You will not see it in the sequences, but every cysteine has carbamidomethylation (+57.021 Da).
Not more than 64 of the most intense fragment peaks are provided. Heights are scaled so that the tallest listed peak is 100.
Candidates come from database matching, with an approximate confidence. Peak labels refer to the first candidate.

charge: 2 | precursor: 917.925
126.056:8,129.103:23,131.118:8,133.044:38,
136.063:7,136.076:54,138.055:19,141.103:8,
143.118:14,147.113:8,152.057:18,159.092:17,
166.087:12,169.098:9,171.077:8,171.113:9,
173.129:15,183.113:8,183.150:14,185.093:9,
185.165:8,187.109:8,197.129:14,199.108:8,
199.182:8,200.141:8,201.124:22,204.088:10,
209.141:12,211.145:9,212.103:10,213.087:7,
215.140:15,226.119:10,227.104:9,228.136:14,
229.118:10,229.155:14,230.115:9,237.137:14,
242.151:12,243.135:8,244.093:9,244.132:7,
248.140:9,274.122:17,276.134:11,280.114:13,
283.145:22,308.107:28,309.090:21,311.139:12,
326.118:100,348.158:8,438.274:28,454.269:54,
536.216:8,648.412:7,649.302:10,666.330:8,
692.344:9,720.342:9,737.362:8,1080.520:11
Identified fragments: 133.044: imm(C(cam)) | 136.076: imm(Y) | 166.087: y1 | 212.103: int(GAT-H2O) | 230.115: int(GAT) | 276.134: int(FAG) | 283.145: a2 | 308.107: y2-H2O | 311.139: b2 | 326.118: y2 | 536.216: b5-NH3 | 649.302: b6-NH3 | 666.330: b6 | 720.342: b7-NH3 | 737.362: b7 | 1080.520: b12
Rank 1: YFAGNLASGGAAGATSLCF - 90%
Observed mass: 1833.835 Da | Specificity: one end was not made by the enzyme

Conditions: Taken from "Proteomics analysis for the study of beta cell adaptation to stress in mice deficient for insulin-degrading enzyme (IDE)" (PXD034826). In terms of species, the sample is from Mus musculus. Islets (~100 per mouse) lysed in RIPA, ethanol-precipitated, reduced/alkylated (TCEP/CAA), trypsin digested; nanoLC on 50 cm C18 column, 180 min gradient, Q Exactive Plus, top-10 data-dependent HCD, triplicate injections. Conditions of this sample: strain: NOD; material: pancreatic islets. Digestion was done with trypsin. Fragments with a clear isotope pattern were recalculated as singly charged ions.